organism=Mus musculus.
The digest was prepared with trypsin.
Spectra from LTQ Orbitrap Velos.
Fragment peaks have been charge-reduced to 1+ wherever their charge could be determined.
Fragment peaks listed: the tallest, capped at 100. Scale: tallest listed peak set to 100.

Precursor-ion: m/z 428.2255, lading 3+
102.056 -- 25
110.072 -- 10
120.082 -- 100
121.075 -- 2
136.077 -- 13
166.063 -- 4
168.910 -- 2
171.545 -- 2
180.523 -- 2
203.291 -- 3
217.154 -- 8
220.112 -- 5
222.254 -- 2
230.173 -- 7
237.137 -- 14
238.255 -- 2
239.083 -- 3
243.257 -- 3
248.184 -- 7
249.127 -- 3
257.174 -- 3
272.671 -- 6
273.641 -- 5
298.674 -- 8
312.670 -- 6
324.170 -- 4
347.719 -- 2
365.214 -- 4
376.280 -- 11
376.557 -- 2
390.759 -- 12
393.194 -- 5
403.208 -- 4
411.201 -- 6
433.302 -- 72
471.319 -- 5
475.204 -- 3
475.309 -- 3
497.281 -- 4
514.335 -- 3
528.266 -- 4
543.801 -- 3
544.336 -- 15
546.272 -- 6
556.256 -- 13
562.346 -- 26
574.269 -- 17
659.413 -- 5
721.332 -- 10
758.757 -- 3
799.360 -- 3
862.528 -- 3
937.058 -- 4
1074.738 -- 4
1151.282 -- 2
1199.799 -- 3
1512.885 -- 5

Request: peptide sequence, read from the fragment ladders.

Precursor record: m/z 428.2255 | charge 3+ | neutral mass 1281.655 Da.

The y ladder begins at 19.018 (water plus a proton) and is read from the C-terminus:
y1 376.280: +357.262 = K(+229.16)
y2 433.302: +57.022 = G
y3 562.346: +129.044 = E
Gap between the last y ion and the whole peptide (MH+): 720.32 = a gap of unknown composition

b series, N-terminal end first, starting from the mass of a proton (1.007):
b2 237.137: +236.130 = perhaps H + V (order unknown)
b3 324.170: +87.033 = S
b4 411.201: +87.031 = S
b5 574.269: +163.068 = Y
b6 721.332: +147.063 = F
Step from the final b ion to the whole peptide (MH+ - H2O): 543.32 = perhaps K(+229.16) + W (order unknown)

These singly charged ions give only part of the sequence: <236.130>SSYFEGK[TMT6plex].

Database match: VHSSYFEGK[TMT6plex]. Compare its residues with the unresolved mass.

236.130 Da is VH, whose residues add up to 236.127.
Its calculated mass is 1281.656 Da, and the precursor gives 1281.655.

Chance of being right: 99%
Fragment assignments: imm F 120.08 | y2 433.30 | y3 562.35 | imm E 102.06 | b5 574.27 | y3-H2O 544.34 | b2 237.14 | b5-H2O 556.26 | imm Y 136.08 | y1 376.28 | b6 721.33 | imm H 110.07 | y2^2 217.15 | tag ion 230.17 | b4 411.20 | y3-H2O^2 272.67 | a5 546.27 | b4-H2O 393.19 | b3 324.17